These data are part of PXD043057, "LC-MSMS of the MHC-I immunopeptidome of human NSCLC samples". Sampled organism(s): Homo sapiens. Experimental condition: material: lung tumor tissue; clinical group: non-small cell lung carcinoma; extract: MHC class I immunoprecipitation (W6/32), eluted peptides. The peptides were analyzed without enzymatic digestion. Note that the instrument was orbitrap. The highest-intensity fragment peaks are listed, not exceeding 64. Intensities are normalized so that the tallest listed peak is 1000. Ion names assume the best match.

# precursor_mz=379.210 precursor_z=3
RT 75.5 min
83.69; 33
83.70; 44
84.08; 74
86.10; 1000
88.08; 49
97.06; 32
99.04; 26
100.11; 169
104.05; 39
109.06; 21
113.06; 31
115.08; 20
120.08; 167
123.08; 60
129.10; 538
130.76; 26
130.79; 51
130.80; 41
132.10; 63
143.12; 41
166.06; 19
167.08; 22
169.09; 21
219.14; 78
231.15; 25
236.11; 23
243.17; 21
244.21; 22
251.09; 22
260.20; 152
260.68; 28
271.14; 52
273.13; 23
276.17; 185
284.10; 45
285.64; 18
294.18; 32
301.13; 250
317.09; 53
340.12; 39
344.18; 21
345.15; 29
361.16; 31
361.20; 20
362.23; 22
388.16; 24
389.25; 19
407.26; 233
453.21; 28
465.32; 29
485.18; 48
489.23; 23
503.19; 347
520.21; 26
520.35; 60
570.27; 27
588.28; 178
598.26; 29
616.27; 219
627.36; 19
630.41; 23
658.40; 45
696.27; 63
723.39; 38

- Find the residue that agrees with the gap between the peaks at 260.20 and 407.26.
  Observed difference: 147.06. Matching residue: phenylalanine (F). Residue mass: 147.07.

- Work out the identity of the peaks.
  84.08 (imm(K-NH3)); 86.10 (imm(L/I)); 120.08 (imm(F)); 132.10 (y1+); 243.17 (y2-NH3+); 260.20 (y2+); 260.68 (y4++); 273.13 (a2+); 276.17 (int. FK); 301.13 (b2+); 340.12 (int. HSD); 388.16 (b3+); 389.25 (y3-H2O+); 407.26 (y3+); 453.21 (int. HSDI); 485.18 (b4-H2O+); 503.19 (b4+); 520.35 (y4+); 588.28 (a5+); 598.26 (b5-H2O+); 616.27 (b5+)

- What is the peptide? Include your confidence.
  YHSDIIFKL, very high, 99%

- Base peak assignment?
  Peak m/z 86.10 -> imm(L/I): the immonium ion of leucine or isoleucine.

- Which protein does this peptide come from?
  Cytochrome P450 4X1 (CYP4X1, Q8N118), residues 232 to 240.

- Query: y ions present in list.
  y1, y2, y3 and y4.